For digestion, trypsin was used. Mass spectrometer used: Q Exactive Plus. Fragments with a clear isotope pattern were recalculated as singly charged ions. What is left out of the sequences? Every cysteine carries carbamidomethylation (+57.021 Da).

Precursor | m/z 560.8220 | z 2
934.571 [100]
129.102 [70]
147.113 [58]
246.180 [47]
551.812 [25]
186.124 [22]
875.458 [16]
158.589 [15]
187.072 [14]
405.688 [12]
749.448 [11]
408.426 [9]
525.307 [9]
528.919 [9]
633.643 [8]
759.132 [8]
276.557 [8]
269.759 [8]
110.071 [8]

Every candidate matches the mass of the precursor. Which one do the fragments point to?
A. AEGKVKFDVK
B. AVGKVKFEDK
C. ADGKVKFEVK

The answer is C.

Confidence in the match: 99%
Labelled peaks:
129.10	y1-H2O
147.11	y1
186.12	internal GK
187.07	b2
246.18	y2
525.31	y9++
551.81	p-H2O++
749.45	y6
875.46	b8
934.57	y8